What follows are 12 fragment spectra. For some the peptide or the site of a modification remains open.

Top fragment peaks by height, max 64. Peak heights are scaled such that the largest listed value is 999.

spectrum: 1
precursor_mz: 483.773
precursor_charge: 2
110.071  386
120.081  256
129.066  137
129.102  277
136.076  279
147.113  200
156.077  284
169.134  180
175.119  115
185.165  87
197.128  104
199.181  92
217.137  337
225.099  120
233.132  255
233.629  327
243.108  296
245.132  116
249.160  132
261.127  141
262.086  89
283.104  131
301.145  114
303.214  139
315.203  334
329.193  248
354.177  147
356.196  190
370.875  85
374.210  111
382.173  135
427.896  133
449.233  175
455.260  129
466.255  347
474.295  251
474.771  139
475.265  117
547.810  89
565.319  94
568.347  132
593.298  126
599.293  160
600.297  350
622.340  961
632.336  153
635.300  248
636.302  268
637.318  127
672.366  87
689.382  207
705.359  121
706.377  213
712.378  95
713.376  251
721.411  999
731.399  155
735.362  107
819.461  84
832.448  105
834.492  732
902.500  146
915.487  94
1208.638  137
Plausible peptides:
1. QGNVLVISH 90%
Peptide ends: one end was not made by the enzyme
Ions assigned:
Imm-H: 110.07
y2: 243.11
y1: 156.08
y3: 356.20
precursor-H2O++: 474.77
b4-NH3: 382.17
y5: 568.35
b3-NH3: 283.10
y4: 455.26
y2-H2O: 225.10

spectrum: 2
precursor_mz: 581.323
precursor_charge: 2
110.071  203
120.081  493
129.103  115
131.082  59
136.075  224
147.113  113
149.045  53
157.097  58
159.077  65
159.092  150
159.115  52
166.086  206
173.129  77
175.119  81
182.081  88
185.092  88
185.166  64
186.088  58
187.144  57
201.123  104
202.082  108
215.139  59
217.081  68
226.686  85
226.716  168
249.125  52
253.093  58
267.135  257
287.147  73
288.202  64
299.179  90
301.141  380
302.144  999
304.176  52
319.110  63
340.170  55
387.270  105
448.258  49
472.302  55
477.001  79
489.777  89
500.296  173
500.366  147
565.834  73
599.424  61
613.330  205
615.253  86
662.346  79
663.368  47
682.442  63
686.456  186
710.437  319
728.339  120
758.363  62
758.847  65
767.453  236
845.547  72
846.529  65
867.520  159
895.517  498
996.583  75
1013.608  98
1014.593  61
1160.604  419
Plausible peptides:
1. FRPVPLGQTF 99%
Peptide ends: one end was not made by the enzyme
Ions assigned:
b8: 895.52
Imm-F: 120.08
b6: 710.44
y2: 267.14
b7: 767.45
y1: 166.09
b4: 500.30
a8: 867.52
b5++: 299.18
b9-H2O++: 489.78
y6: 662.35
b2-NH3: 287.15
a6: 682.44
y9: 1014.59
a4: 472.30
b2: 304.18
y2-H2O: 249.13
b8++: 448.26

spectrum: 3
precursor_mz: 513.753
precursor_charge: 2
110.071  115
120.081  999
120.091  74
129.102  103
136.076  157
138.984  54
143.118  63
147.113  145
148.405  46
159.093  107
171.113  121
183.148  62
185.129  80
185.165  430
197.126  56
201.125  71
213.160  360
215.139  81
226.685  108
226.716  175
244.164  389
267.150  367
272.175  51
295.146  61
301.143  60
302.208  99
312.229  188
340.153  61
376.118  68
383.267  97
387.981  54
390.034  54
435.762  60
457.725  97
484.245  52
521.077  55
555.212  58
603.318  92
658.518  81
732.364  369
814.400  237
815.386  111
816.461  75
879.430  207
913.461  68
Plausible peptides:
1. FFEMDIPK 99%
Peptide ends: one end was not made by the enzyme
Ions assigned:
Imm-F: 120.08
y2: 244.16
y6: 732.36
a2: 267.15
y7: 879.43
y1: 147.11
y1-H2O: 129.10
y5: 603.32
EMD internal: 376.12
b2: 295.15

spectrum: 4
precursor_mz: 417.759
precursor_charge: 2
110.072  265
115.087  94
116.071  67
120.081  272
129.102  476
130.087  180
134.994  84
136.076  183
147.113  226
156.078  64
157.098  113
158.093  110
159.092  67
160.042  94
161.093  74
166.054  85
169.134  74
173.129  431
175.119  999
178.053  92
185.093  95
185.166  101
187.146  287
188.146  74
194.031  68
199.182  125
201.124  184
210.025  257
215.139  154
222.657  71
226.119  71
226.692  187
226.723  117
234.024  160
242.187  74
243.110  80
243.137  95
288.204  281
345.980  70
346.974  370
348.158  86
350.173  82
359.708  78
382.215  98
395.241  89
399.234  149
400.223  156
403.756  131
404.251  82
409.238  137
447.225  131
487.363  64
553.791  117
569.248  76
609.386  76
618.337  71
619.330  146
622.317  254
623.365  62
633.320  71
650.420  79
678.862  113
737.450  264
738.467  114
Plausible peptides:
1. PSYVLKK 80%
2. something else 20%
Ions assigned:
y1-H2O: 129.10
y6: 737.45
y1: 147.11
Imm-Y: 136.08
y1-NH3: 130.09
b4: 447.23
a2: 157.10
b2: 185.09
b3: 348.16
y5: 650.42
y4: 487.36

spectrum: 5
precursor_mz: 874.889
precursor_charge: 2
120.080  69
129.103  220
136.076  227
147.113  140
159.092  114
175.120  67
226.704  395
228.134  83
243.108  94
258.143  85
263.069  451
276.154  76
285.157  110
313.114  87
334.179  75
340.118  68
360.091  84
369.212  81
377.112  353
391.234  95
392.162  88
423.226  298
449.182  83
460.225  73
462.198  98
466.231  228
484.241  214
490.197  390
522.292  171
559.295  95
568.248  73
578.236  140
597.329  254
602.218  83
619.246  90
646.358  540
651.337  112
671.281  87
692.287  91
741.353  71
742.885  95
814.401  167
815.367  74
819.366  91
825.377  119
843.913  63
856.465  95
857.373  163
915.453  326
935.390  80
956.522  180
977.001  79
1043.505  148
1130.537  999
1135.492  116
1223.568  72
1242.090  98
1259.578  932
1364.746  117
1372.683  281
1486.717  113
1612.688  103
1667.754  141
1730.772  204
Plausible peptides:
1. M(+15.99)DNLESQTYEVFEK 99%
Peptide ends: one end was not made by the enzyme
Ions assigned:
y9: 1130.54
y10: 1259.58
b2: 263.07
b4: 490.20
b3: 377.11
y7: 915.45
y3: 423.23
y11: 1372.68
Imm-Y: 136.08
y1-H2O: 129.10
y4: 522.29
y6: 814.40
y8: 1043.51
y1: 147.11
y12: 1486.72
y5: 651.34
b5: 619.25
b3-CH4SO: 313.11
y2-H2O: 258.14
b3-NH3: 360.09
NL internal: 228.13
b5-NH3: 602.22
b8: 935.39
y2: 276.15
Imm-F: 120.08

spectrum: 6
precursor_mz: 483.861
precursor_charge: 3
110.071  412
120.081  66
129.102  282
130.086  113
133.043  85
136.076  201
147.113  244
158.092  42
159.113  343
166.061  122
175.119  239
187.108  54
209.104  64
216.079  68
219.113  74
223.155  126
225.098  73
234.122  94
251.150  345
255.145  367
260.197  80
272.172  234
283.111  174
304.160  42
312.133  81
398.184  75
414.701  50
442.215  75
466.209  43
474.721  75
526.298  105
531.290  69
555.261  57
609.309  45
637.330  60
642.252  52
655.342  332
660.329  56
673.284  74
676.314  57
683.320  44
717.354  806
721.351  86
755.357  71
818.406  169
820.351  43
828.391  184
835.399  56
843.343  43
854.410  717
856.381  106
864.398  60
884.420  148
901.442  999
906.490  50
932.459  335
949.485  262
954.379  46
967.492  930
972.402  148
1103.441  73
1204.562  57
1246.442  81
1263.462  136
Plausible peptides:
1. SVC(+57.02)MEC(+57.02)QGHGER 98%
Peptide ends: one end was not made by the enzyme
Ions assigned:
Imm-H: 110.07
a2: 159.11
y1: 175.12
y8: 972.40
y10: 1263.46
Imm-C(cam): 133.04
y10-NH3: 1246.44
y9: 1103.44
y5: 555.26
b2: 187.11
y8-H2O: 954.38
y6: 683.32
y7: 843.34
y1-NH3: 158.09
y2: 304.16

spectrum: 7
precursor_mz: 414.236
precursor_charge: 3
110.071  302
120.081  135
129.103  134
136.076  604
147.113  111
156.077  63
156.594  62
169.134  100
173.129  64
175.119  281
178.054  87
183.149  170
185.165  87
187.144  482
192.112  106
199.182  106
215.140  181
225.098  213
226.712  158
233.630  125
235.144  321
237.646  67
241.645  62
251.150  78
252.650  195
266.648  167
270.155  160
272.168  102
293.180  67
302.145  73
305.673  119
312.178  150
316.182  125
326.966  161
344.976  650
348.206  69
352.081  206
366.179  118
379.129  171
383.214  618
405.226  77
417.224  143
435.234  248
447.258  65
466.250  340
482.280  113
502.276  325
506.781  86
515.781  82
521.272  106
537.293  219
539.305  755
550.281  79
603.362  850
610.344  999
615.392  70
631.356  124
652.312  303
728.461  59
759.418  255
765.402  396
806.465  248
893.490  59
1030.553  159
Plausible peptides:
1. PLHSPVAGVAHR 99%
Peptide ends: one end was not made by the enzyme
Ions assigned:
y6: 610.34
a6: 603.36
y5: 539.31
y3: 383.21
Imm-H: 110.07
y1: 175.12
b8: 759.42
b4: 435.23
y8: 806.47
HS internal: 225.10
a2: 183.15
b5++: 266.65
y5++: 270.16
y10: 1030.55
y2: 312.18
b4-H2O: 417.22
b6++: 316.18
b6: 631.36
y6++: 305.67
y4: 482.28
y3++: 192.11
y10-H2O++: 506.78
y10++: 515.78
LH internal: 251.15
b3: 348.21
y9++: 447.26
y4++: 241.65
y2++: 156.59
y9: 893.49

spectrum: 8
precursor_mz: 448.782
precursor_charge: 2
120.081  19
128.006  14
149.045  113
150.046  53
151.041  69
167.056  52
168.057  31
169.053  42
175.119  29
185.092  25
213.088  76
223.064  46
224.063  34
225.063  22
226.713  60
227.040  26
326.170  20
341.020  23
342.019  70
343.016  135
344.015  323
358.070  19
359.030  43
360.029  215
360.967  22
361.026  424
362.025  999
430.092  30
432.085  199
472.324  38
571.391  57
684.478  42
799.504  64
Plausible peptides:
1. PDIVALLR 90%
Ions assigned:
b2: 213.09
y7: 799.50
y5: 571.39
y6: 684.48
y4: 472.32
y1: 175.12
a2: 185.09
b3: 326.17

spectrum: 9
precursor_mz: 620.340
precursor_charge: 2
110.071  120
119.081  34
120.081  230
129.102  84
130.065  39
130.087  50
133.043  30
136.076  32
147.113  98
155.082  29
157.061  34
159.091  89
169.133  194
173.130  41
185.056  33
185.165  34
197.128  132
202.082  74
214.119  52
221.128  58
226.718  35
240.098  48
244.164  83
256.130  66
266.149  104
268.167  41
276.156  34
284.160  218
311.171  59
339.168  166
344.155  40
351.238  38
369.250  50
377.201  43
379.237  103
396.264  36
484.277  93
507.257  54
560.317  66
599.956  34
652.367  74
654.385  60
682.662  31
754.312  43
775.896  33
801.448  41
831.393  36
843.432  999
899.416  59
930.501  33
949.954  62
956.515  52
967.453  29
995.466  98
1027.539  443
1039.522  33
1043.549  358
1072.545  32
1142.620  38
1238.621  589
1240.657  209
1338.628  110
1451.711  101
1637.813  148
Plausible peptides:
1. PVSIPADLQGSR 80%
2. something else 20%
Ions assigned:
y8: 843.43
y10: 1043.55
b3: 284.16
a2: 169.13
b2: 197.13
b3-H2O: 266.15
b4-H2O: 379.24
y5: 560.32
y9: 956.52
y11: 1142.62

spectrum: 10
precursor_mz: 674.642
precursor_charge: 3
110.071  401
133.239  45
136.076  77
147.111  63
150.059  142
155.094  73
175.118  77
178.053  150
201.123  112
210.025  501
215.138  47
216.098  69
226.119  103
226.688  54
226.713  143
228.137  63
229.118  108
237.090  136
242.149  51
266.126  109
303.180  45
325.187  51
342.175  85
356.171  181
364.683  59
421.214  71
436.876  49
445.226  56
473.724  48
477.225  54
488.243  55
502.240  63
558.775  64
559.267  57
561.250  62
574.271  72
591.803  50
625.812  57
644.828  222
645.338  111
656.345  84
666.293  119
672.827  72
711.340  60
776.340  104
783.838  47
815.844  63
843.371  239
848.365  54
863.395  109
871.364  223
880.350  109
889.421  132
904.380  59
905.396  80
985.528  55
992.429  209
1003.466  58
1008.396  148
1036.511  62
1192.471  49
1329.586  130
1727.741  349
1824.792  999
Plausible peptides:
1. HHNQSTAINLNNPESQSM 90%
Peptide ends: one end was not made by the enzyme
Ions assigned:
Imm-H: 110.07
y1: 150.06
y2: 237.09
b8: 889.42
b7: 776.34
b12++: 672.83
b10++: 558.78
b9++: 502.24
b9: 1003.47
b8++: 445.23

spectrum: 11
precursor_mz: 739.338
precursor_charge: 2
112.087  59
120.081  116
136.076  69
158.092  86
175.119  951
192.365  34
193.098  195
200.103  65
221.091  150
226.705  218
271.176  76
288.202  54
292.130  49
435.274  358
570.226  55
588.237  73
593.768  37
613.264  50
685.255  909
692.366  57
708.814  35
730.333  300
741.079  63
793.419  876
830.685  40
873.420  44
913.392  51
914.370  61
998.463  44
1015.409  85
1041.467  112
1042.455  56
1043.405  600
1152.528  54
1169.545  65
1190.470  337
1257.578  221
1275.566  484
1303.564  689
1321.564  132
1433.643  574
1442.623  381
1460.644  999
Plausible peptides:
1. GYAQQDTQEFLR plus a sodium ion in place of a proton (+21.982 Da), site not determined 90%
Ions assigned:
y1: 175.12
b6: 685.26
y6: 793.42
b11: 1303.56
b9: 1043.41
a11: 1275.57
y3: 435.27
b10: 1190.47
precursor-H2O++: 730.33
y10: 1257.58
a2: 193.10
b2: 221.09
Imm-F: 120.08
y8-NH3: 1041.47
y1-NH3: 158.09
a9: 1015.41
y2-NH3: 271.18
Imm-Y: 136.08
AQ internal: 200.10
b8: 914.37
Imm-R-NH3: 112.09
y5: 692.37
y2: 288.20
y7-NH3: 913.39
b3: 292.13
y9++: 593.77

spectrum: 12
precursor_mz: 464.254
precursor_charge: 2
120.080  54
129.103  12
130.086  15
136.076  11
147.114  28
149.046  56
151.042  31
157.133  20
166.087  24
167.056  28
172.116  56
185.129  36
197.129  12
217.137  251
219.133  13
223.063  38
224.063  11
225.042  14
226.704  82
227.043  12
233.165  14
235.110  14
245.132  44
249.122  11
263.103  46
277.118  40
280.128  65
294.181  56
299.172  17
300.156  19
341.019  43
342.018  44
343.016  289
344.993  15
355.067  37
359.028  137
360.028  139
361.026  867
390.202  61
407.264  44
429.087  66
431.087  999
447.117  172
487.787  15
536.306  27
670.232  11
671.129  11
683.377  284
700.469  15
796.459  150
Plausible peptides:
1. MLFELFK 99%
Peptide ends: one end was not made by the enzyme
Ions assigned:
y5: 683.38
a2: 217.14
y6: 796.46
LFE internal: 390.20
y2: 294.18
Imm-F: 120.08
y3: 407.26
b2: 245.13
y1: 147.11
y4: 536.31
y1-NH3: 130.09
y1-H2O: 129.10

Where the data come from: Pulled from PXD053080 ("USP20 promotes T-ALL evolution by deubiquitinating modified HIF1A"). Source species: Homo sapiens. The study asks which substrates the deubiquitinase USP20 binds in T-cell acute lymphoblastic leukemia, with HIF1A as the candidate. Digestion was done with trypsin. Instrument = Orbitrap Exploris 480. Peaks come from MaxQuant's processed lists, in which most multiply charged fragments are given as 1+.